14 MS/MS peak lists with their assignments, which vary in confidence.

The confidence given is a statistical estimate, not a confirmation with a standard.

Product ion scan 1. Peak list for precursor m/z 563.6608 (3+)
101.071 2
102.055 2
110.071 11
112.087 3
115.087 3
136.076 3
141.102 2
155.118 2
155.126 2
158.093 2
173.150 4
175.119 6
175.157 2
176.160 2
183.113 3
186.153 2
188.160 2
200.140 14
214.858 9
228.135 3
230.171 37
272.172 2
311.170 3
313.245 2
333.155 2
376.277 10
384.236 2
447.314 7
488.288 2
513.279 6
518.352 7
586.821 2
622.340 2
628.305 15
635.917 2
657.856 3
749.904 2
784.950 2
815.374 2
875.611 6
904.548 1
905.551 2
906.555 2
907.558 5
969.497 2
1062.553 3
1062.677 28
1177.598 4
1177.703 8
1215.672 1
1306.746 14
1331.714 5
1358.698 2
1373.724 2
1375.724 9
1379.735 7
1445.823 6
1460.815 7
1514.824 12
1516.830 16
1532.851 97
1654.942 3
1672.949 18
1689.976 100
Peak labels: {"376.277": "y1", "447.314": "y2", "518.352": "y3", "875.611": "y4", "228.135": "b2", "384.236": "b3", "513.279": "b4", "628.305": "b5", "200.140": "a2", "102.055": "imm. E", "112.087": "imm. R-NH3", "230.171": "whole tag"}
Proposed sequence: NLREDGEK[TMT6plex]AAK[TMT6plex] - 0.90
Monoisotopic mass: 1687.9623 Da
Precursor mass error: -1.0 ppm
From protein: Guanine nucleotide-binding protein G(i) subunit alpha-3 (GNAI3, P08754)

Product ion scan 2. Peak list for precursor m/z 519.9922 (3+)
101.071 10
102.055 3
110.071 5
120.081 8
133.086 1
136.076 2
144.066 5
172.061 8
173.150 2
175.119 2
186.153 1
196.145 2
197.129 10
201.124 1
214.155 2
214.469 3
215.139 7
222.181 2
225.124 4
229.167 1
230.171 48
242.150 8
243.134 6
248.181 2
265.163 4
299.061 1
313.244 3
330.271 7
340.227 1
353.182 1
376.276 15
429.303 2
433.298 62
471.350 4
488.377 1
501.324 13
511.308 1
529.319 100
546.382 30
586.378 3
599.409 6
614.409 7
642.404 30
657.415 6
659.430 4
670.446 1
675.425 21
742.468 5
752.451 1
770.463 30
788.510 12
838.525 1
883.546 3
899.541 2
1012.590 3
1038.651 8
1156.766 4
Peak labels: {"376.276": "y1", "433.298": "y2", "546.382": "y3", "675.425": "y4", "788.510": "y5", "529.319": "b2", "265.163": "b2(2+)", "642.404": "b3", "770.463": "b4", "883.546": "b5", "1012.590": "b6", "657.415": "y4-H2O", "899.541": "y6-NH3", "511.308": "b2-H2O", "752.451": "b4-H2O", "501.324": "a2", "614.409": "a3", "742.468": "a4", "214.155": "int. LQ-CO", "215.139": "int. IE-CO", "225.124": "int. IE-H2O", "242.150": "int. LQ", "243.134": "int. IE", "101.071": "imm. Q", "102.055": "imm. E", "230.171": "whole tag"}
Proposed sequence: [TMT6plex]-AK[Succinyl]LQIELGK[TMT6plex] - 0.90
Monoisotopic mass: 1556.9543 Da
Precursor mass error: +0.3 ppm
From protein: Lamin-B1 (LMNB1, P20700)

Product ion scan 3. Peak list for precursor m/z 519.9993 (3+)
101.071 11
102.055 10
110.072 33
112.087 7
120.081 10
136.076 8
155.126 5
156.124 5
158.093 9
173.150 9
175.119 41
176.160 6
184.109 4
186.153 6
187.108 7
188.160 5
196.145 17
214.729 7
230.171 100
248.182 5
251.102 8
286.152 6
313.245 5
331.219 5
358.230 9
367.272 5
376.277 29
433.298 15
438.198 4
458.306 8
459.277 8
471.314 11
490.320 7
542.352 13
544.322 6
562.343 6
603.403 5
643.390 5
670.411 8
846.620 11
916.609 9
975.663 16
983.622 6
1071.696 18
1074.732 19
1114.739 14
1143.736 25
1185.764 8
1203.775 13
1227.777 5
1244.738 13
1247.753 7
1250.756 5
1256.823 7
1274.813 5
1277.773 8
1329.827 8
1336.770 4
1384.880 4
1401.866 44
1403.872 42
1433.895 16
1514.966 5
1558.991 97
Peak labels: {"175.119": "y1", "544.322": "y5", "643.390": "y6", "1227.777": "y10", "331.219": "b1", "459.277": "b3", "458.306": "b5(2+)", "1071.696": "b7", "158.093": "y1-NH3", "286.152": "y2-NH3", "983.622": "y7-NH3", "101.071": "imm. Q", "112.087": "imm. R-NH3", "230.171": "whole tag"}
Proposed sequence: [TMT6plex]-TGAVK[TMT6plex]VGAIQR - 0.85
Monoisotopic mass: 1556.9768 Da
Precursor mass error: -0.5 ppm
From protein: Endoplasmic reticulum resident protein 29 (ERP29, P30040)

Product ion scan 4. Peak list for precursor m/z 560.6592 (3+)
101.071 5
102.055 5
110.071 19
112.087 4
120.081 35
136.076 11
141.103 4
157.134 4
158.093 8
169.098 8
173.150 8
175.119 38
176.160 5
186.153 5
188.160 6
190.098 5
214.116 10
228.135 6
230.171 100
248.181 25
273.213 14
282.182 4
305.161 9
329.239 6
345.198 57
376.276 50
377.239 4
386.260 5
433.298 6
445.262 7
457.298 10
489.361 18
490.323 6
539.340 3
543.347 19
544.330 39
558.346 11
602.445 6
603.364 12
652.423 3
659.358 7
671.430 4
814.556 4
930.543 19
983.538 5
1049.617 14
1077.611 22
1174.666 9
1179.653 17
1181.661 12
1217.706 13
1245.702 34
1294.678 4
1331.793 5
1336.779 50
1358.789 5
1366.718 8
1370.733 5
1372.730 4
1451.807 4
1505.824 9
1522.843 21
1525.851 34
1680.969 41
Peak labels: {"175.119": "y1", "603.364": "y5", "345.198": "b1", "930.543": "b5", "1077.611": "b6", "1174.666": "b7", "1245.702": "b8", "1358.789": "b9", "158.093": "y1-NH3", "305.161": "y2-NH3", "1049.617": "a6", "1217.706": "a8", "282.182": "int. PAI", "112.087": "imm. R-NH3", "120.081": "imm. F", "230.171": "whole tag"}
Proposed sequence: [TMT6plex]-N[Deamidated]GGK[TMT6plex]NFPAIFR - 0.99
Monoisotopic mass: 1678.9561 Da
Precursor mass error: -0.2 ppm
From protein: tRNA (guanine-N(7)-)-methyltransferase (METTL1, Q9UBP6)

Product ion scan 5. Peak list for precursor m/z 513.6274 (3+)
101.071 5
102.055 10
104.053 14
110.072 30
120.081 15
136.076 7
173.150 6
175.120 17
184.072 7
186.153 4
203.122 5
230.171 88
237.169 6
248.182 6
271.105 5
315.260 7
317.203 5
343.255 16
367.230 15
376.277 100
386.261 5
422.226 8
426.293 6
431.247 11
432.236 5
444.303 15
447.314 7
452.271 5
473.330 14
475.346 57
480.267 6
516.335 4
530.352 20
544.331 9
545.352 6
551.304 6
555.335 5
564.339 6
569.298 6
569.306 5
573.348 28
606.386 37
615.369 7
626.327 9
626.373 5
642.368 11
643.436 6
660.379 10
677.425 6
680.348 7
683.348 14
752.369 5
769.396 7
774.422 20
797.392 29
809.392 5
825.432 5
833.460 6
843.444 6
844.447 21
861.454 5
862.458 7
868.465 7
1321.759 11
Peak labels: {"376.277": "y1", "475.346": "y2", "606.386": "y3", "677.425": "y4", "343.255": "b1", "444.303": "b2", "573.348": "b3", "660.379": "b4", "774.422": "b5", "861.454": "b6", "426.293": "b2-H2O", "555.335": "b3-H2O", "642.368": "b4-H2O", "843.444": "b6-H2O", "315.260": "a1", "545.352": "a3", "833.460": "a6", "102.055": "imm. E", "104.053": "imm. M", "230.171": "whole tag", "844.447": "b6-H2O 13C", "862.458": "b6 13C"}
Proposed sequence: [TMT6plex]-LTESNSAMVK[TMT6plex] at M+1 - 0.99
Monoisotopic mass: 1536.8587 Da
From protein: Nuclear receptor corepressor 2 (NCOR2, Q9Y618)

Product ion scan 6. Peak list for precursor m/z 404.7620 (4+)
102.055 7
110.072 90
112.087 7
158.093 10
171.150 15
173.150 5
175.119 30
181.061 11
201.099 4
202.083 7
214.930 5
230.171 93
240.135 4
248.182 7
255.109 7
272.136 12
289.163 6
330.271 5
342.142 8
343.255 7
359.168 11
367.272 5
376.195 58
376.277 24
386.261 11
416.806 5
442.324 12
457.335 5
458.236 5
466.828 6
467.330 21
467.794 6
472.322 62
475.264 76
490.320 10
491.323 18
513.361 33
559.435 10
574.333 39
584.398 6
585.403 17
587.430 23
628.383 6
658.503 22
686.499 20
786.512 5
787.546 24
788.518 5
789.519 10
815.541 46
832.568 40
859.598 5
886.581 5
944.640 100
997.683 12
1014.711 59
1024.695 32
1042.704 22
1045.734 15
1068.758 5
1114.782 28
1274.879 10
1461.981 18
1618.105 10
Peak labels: {"175.119": "y1", "289.163": "y2", "376.195": "y3", "475.264": "y4", "574.333": "y5", "457.335": "b2", "472.322": "b4(2+)", "1042.704": "b5", "158.093": "y1-NH3", "272.136": "y2-NH3", "359.168": "y3-NH3", "458.236": "y4-NH3", "1024.695": "b5-H2O", "330.271": "a1", "1014.711": "a5", "102.055": "imm. E", "112.087": "imm. R-NH3", "230.171": "whole tag"}
Proposed sequence: [TMT6plex]-KVEK[TMT6plex]VVVSNR - 0.50; or K[TMT6plex]VEK[TMT6plex]VVVSNR - 0.45
From protein: Heat shock protein HSP 90-alpha (HSP90AA1, P07900)

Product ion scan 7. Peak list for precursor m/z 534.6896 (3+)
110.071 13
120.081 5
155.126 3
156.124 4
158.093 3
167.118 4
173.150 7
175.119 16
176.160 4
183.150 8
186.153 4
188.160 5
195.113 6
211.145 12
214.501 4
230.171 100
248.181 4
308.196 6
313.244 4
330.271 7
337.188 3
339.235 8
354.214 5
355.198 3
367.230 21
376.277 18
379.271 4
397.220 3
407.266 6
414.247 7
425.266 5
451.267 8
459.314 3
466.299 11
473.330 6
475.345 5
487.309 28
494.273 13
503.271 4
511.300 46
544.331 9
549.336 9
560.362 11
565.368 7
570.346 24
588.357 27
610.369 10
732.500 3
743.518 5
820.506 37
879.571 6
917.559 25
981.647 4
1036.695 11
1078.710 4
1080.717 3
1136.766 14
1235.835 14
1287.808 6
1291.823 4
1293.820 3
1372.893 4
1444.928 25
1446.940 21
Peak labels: {"376.277": "y1", "475.345": "y2", "1036.695": "y5", "367.230": "b1", "466.299": "b2", "565.368": "b3", "339.235": "a1", "110.071": "imm. H", "120.081": "imm. F", "230.171": "whole tag"}
Proposed sequence: [TMT6plex]-HVVFGK[TMT6plex]VK[TMT6plex] at M+1 - 0.70

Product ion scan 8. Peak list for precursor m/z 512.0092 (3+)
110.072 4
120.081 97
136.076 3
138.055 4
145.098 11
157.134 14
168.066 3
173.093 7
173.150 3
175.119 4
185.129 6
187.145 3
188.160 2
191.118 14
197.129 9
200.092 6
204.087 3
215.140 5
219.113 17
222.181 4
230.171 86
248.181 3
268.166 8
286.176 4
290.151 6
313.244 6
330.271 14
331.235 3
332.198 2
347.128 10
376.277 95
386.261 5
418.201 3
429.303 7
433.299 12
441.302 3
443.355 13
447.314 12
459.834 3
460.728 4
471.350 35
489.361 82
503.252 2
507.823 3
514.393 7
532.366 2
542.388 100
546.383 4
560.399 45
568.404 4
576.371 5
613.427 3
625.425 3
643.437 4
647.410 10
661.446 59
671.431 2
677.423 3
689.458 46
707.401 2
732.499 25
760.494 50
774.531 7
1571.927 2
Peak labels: {"376.277": "y1", "489.361": "y2", "560.399": "y3", "661.446": "y4", "774.531": "y5", "471.350": "b2", "542.388": "b3", "689.458": "b4", "760.494": "b5", "643.437": "y4-H2O", "330.271": "a1", "443.355": "a2", "514.393": "a3", "732.499": "a5", "145.098": "int. TA-CO", "157.134": "int. IA-CO", "173.093": "int. TA", "185.129": "int. IA", "187.145": "int. IT-CO", "191.118": "int. AF-CO", "197.129": "int. IT-H2O", "215.140": "int. IT", "219.113": "int. AF", "268.166": "int. AIT-H2O", "286.176": "int. AIT", "290.151": "int. AFA", "332.198": "int. IAF", "120.081": "imm. F", "230.171": "whole tag"}
Proposed sequence: K[TMT6plex]IAFAITAIK[TMT6plex] - 0.95
Monoisotopic mass: 1533.0060 Da
Precursor mass error: -0.1 ppm
From protein: Small ribosomal subunit protein uS13 (RPS18, P62269)

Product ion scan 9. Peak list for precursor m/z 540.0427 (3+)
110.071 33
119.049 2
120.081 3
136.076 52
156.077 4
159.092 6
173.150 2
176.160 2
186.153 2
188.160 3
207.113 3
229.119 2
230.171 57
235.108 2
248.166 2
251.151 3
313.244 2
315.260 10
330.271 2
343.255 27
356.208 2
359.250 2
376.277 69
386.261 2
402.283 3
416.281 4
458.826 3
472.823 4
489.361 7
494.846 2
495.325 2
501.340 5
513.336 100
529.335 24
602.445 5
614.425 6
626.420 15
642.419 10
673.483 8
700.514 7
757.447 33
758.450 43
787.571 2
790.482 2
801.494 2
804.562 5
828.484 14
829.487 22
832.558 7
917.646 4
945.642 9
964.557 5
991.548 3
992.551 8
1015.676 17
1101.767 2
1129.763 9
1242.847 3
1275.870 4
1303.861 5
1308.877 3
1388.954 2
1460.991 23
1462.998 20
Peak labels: {"376.277": "y1", "489.361": "y2", "602.445": "y3", "673.483": "y4", "343.255": "b1", "700.514": "b2", "416.281": "b3(2+)", "472.823": "b4(2+)", "1015.676": "b5", "359.250": "y1-NH3", "315.260": "a1", "230.171": "whole tag"}
Proposed sequence: [TMT6plex]-LK[TMT6plex]MLALLK[TMT6plex] at M+1 - 0.99
Monoisotopic mass: 1616.1031 Da
From protein: Transcriptional repressor p66-beta (GATAD2B, Q8WXI9)

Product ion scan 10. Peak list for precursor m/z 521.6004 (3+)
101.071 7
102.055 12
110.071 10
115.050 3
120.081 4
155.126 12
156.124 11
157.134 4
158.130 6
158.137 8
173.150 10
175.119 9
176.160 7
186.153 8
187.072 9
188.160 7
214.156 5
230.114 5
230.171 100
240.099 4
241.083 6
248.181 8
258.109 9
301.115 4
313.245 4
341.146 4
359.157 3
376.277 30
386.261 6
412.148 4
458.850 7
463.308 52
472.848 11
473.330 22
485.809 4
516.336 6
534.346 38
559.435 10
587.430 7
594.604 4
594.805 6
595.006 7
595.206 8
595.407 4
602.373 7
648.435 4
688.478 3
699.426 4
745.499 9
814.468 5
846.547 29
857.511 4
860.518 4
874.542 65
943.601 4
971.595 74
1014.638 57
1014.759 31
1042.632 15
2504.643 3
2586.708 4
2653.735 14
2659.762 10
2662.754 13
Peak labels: {"376.277": "y1", "463.308": "y2", "534.346": "y3", "115.050": "b2", "301.115": "b4", "516.336": "y3-H2O", "412.148": "b5-NH3", "101.071": "imm. Q", "102.055": "imm. E", "230.171": "whole tag"}
Proposed sequence: GGGEQETQELASK[TMT6plex] - 0.85
Monoisotopic mass: 1561.7787 Da
Precursor mass error: +0.4 ppm
From protein: Transcriptional regulator protein Pur-beta (PURB, Q96QR8)

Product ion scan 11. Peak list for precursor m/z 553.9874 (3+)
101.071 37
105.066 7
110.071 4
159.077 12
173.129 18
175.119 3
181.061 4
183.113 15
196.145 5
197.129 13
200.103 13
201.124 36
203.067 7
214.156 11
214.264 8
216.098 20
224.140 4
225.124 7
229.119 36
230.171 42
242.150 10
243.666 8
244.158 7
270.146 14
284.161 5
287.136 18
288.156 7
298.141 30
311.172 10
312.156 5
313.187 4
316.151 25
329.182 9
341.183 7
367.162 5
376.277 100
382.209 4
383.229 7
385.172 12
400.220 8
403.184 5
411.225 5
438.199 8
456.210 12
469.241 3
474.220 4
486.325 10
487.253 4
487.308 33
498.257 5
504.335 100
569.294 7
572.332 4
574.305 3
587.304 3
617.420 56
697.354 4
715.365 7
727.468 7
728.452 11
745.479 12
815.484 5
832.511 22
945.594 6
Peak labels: {"376.277": "y1", "504.335": "y2", "617.420": "y3", "745.479": "y4", "832.511": "y5", "945.594": "y6", "229.119": "b2", "316.151": "b3", "587.304": "b6", "715.365": "b7", "486.325": "y2-H2O", "487.308": "y2-NH3", "244.158": "y2-NH3(2+)", "727.468": "y4-H2O", "728.452": "y4-NH3", "815.484": "y5-NH3", "298.141": "b3-H2O", "411.225": "b4-H2O", "498.257": "b5-H2O", "569.294": "b6-H2O", "697.354": "b7-H2O", "201.124": "a2", "288.156": "a3", "159.077": "int. SA", "200.103": "int. AQ", "203.067": "int. DS", "214.156": "int. QL-CO", "216.098": "int. SQ", "242.150": "int. QL", "287.136": "int. SAQ", "311.172": "int. QLS-H2O", "313.187": "int. AQL", "329.182": "int. QLS", "400.220": "int. LSAQ", "403.184": "int. DSLS", "101.071": "imm. Q", "230.171": "whole tag"}
Proposed sequence: IDSLSAQLSQLQK[TMT6plex] - 0.99
Monoisotopic mass: 1658.9406 Da
Precursor mass error: -0.1 ppm
From protein: Prelamin-A/C (LMNA, P02545)

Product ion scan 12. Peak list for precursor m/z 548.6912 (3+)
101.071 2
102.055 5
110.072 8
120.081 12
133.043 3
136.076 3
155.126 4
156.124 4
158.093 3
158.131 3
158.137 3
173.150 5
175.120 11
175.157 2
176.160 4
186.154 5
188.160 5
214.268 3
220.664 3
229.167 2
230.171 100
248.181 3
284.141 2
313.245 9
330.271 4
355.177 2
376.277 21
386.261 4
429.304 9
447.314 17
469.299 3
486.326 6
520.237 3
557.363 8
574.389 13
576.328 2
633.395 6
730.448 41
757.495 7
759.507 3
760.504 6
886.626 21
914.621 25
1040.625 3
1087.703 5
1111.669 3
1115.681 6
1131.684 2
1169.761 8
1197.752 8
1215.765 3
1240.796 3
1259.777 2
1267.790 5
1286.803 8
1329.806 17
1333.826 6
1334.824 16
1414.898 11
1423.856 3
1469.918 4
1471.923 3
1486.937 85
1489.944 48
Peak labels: {"376.277": "y1", "447.314": "y2", "633.395": "y3", "730.448": "y4", "1087.703": "y5", "1215.765": "y6", "1286.803": "y7", "429.304": "b2", "557.363": "b3", "914.621": "b4", "1197.752": "b6", "330.271": "a1", "886.626": "a4", "1169.761": "a6", "355.177": "int. PWA", "101.071": "imm. Q", "230.171": "whole tag"}
Proposed sequence: K[TMT6plex]AQK[TMT6plex]PWAK[TMT6plex] - 0.60; or [TMT6plex]-KAQK[TMT6plex]PWAK[TMT6plex] - 0.40

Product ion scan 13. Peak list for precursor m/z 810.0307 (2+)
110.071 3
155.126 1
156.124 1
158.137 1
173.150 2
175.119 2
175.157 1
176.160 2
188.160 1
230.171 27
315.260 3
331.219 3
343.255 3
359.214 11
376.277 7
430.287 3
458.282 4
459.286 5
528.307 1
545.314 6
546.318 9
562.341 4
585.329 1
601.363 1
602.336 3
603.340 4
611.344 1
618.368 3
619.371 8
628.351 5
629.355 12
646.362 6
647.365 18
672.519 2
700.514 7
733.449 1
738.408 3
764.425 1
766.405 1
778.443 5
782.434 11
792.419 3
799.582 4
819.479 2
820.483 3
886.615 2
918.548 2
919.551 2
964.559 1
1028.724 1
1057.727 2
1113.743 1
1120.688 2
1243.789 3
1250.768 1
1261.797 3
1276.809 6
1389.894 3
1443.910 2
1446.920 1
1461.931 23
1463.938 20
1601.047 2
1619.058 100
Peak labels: {"376.277": "y1", "562.341": "y3", "819.479": "y6", "918.548": "y7", "343.255": "b1", "700.514": "b2", "799.582": "b3", "886.615": "b4", "1113.743": "b7", "545.314": "y3-NH3", "315.260": "a1", "672.519": "a2", "230.171": "whole tag", "546.318": "y3-NH3 13C", "820.483": "y6 13C", "919.551": "y7 13C"}
Proposed sequence: [TMT6plex]-IK[TMT6plex]VSGLGEK[TMT6plex] at M+1 - 0.85
Monoisotopic mass: 1617.0434 Da
From protein: Filamin-A (FLNA, P21333)

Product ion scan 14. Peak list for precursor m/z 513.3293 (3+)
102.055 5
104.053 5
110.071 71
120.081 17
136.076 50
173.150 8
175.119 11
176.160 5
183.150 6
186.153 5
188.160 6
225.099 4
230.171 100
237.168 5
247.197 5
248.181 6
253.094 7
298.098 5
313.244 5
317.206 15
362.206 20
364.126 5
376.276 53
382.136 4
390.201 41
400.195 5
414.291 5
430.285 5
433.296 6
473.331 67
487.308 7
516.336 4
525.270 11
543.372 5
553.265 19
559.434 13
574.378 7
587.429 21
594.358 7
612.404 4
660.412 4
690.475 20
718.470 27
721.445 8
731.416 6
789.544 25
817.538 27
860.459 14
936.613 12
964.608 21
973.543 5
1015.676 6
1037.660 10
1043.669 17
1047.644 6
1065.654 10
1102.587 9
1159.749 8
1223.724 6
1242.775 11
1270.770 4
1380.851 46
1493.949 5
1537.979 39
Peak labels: {"376.276": "y1", "473.331": "y2", "237.168": "y2(2+)", "574.378": "y3", "721.445": "y4", "587.429": "b1", "718.470": "b2", "817.538": "b3", "964.608": "b4", "1065.654": "b5", "1047.644": "b5-H2O", "559.434": "a1", "690.475": "a2", "789.544": "a3", "936.613": "a4", "1037.660": "a5", "1537.979": "precursor", "104.053": "imm. M", "120.081": "imm. F", "230.171": "whole tag"}
Proposed sequence: [TMT6plex]-K[TMT6plex]MVFTPK[TMT6plex] - 0.99
Monoisotopic mass: 1536.9670 Da
Precursor mass error: -0.6 ppm
From protein: Isocitrate dehydrogenase [NADP], mitochondrial (IDH2, P48735)

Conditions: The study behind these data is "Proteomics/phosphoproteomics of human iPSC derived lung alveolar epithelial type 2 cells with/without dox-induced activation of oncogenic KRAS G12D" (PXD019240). Organism of origin: Homo sapiens. Protease used: trypsin. Source instrument: Q Exactive HF-X. Processing: isotope clusters collapsed and converted to charge 1; other peaks left as measured.